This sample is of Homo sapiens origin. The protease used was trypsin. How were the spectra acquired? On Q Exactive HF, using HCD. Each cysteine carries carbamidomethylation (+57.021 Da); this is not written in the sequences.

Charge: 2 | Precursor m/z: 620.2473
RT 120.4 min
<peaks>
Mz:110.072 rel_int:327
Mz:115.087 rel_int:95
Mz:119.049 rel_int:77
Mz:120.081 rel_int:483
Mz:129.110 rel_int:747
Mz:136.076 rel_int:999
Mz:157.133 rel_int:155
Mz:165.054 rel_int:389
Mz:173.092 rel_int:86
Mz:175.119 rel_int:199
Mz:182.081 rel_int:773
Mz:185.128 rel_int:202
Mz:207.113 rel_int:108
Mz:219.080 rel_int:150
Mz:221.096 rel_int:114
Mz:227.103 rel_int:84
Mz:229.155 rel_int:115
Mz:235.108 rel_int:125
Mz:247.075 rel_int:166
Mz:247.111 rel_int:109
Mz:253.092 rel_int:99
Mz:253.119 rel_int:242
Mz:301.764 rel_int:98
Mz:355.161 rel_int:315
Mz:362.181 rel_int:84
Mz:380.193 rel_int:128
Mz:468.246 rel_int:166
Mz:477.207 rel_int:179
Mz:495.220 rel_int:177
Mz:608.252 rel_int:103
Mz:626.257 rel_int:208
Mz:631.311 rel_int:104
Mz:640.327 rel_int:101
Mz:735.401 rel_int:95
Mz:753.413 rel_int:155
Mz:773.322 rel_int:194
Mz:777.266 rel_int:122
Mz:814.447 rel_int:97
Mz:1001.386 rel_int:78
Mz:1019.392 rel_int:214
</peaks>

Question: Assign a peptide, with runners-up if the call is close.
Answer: ELHDMFMDMA
How sure: 0.99
Lower-ranked matches: none

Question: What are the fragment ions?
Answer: 120.081 [Imm-F], 110.072 [Imm-H], 1019.392 [b8], 626.257 [b5], 773.322 [b6], 477.207 [b4-H2O], 495.220 [b4], 380.193 [b3], 221.096 [y2], 608.252 [b5-H2O], 362.181 [b3-H2O], 1001.386 [b8-H2O]

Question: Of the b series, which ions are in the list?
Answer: b3, b4, b5, b6 and b8.

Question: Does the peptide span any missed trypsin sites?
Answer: Zero missed sites.

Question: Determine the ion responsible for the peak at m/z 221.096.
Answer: The m/z 221.096 peak is y2, meaning the last 2 residues (MA), charge 1+.